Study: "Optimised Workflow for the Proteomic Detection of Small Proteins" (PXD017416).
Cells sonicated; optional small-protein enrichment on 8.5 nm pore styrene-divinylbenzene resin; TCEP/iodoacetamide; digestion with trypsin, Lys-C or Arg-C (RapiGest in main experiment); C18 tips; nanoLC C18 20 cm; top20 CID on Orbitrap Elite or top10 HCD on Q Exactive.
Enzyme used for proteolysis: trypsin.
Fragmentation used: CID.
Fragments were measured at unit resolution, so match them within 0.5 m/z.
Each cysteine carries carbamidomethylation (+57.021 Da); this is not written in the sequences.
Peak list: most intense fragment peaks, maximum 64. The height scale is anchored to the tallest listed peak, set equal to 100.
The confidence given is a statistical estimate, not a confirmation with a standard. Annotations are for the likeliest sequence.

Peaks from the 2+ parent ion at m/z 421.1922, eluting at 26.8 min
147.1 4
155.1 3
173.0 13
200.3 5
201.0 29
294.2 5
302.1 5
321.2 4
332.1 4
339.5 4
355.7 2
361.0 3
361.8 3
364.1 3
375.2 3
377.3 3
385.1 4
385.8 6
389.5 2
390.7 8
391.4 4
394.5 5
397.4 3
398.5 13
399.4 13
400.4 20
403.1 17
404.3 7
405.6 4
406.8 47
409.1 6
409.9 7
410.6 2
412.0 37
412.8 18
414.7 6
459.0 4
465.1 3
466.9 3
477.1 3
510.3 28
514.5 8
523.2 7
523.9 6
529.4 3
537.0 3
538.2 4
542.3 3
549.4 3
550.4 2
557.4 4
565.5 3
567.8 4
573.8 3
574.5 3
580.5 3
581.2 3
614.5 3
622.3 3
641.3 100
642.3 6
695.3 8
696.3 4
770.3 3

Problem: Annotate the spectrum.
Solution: {"147.1": "y1 +K", "294.2": "y2 +F", "510.3": "y4 +SE", "641.3": "y5 +M", "770.3": "y6 +E", "201.0": "b2 +AE", "332.1": "b3 +M", "695.3": "b6 +SEF", "173.0": "a2", "412.0": "parent-H2O^2", "642.3": "y5 13C", "696.3": "b6 13C"}

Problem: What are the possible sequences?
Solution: AEMSEFK
Confidence in the match: 90%